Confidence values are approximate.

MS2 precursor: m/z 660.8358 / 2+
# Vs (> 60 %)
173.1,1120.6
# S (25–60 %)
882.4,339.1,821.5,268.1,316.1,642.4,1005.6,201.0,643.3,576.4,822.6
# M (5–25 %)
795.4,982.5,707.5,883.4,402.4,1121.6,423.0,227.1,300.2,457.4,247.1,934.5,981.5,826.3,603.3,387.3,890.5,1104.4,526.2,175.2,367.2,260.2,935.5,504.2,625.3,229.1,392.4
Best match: SIDALNMQGLMK (99%)
Theoretical neutral mass: 1319.6577 Da
Precursor mass error: -0.5 ppm
Bond coverage: 6 of 11
Residues whose order the peaks leave open: S1-I2, Q8-K12
Fragment annotation:
173.1  a2
1120.6  y10
821.5  y7
316.1  b3
1005.6  y9
201.0  b2
576.4  y5
822.6  y7 isotope
707.5  y6
1121.6  y10 isotope
934.5  y8
387.3  b4
260.2  y2-H2O

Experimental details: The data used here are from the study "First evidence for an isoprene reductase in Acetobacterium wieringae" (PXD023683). Experimental condition: organism: enrichment culture (Acetobacterium wieringae and Comamonas sp.); material: cells; medium: H2/bicarbonate minimal medium; treatment: isoprene; time: 10 days. Enzyme: trypsin. Mass spectrometer: Orbitrap Fusion Lumos. Fragmentation method: HCD. Fragment masses are of low resolution, good to about 0.5 m/z.